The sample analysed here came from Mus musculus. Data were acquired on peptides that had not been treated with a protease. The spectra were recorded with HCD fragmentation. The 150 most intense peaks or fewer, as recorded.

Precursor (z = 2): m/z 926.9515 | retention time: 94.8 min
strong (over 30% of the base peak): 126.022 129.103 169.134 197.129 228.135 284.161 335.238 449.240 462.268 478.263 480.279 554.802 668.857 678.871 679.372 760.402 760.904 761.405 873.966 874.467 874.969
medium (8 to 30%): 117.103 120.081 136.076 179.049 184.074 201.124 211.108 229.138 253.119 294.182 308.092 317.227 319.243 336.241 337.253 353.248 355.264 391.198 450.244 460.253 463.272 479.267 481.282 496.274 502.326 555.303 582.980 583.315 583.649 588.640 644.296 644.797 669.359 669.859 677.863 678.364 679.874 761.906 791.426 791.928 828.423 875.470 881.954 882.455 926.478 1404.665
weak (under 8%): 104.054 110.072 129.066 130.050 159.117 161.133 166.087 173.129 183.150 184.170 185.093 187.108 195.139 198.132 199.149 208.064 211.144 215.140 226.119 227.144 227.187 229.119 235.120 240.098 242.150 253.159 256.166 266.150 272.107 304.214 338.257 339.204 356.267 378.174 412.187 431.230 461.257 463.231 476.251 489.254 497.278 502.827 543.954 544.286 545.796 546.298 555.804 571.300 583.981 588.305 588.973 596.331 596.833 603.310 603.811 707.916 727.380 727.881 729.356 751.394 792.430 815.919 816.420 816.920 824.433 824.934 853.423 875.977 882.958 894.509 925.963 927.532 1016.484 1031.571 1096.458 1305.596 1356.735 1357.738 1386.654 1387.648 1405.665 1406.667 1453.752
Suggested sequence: VGGTNDKGVGMGMTVPVSF
Estimated probability: 90%
Other possibilities: none found
Modifications: none; Molecular formula: C79H129N21O26S2; Calculated monoisotopic mass: 1851.8859 Da; Precursor mass error: +1.4 ppm; Explained intensity: 13%; Bonds covered: 7 of 18; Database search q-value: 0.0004; Source protein: Heme-binding protein 1 (Hebp1, Q9R257); Organism: Mus musculus
What each peak is:
104.054 immonium M
120.081 immonium F
129.103 a2
166.087 y1
253.119 y2
412.187 b5-NH3
431.230 y4-H2O
449.240 y4
450.244 y4 isotope
644.296 b14-H2O 2+
644.797 b14-H2O 2+ isotope
729.356 b8
828.423 b9
1016.484 b11
1305.596 b14
1386.654 b15-H2O
1387.648 b15-H2O isotope
1404.665 b15
1405.665 b15 isotope
1406.667 b15 2nd isotope